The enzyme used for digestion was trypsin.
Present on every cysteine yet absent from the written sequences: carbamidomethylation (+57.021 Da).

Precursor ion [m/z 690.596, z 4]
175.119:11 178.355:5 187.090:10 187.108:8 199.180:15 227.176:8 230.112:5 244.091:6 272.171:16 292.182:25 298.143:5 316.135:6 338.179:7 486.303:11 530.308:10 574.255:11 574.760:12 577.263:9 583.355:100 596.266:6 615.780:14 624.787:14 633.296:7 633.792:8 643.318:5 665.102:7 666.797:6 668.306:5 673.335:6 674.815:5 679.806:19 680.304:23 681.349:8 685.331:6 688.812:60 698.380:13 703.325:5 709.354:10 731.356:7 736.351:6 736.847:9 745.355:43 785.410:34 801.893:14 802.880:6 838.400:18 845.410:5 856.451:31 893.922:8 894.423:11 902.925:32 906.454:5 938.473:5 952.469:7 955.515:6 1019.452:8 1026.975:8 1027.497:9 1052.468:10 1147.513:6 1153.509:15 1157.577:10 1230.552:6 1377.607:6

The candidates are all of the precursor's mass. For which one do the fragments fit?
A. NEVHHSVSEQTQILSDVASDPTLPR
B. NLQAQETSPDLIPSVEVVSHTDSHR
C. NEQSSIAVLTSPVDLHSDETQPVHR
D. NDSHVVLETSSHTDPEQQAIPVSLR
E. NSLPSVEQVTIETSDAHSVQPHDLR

NEVHHSVSEQTQILSDVASDPTLPR, choice A. b and y ion matches: 21 for A, 1 for B, 2 for C, 2 for D and 1 for E.

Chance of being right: 99%
Marked peaks: y(1)+ (175.119), int SV (187.108), int IL-CO (199.180), int IL (227.176), int QT (230.112), b(2)+ (244.091), y(2)+ (272.171), y(5)++ (292.182), y(4)+ (486.303), b(10)++ (574.255), b(10)++ iso1 (574.760), y(5)+ (583.355), b(11)-H2O++ (615.780), b(11)++ (624.787), b(12)-H2O++ (679.806), b(12)-NH3++ (680.304), y(6)-NH3+ (681.349), b(12)++ (688.812), y(6)+ (698.380), b(13)-H2O++ (736.351), b(13)-NH3++ (736.847), b(13)++ (745.355), y(7)+ (785.410), b(14)++ (801.893), b(15)++ (845.410), y(8)+ (856.451), b(16)-H2O++ (893.922), b(16)-NH3++ (894.423), b(16)++ (902.925), b(17)++ (952.469), y(9)+ (955.515), b(9)+ (1019.452), b(10)+ (1147.513), y(11)+ (1157.577), b(11)-H2O+ (1230.552)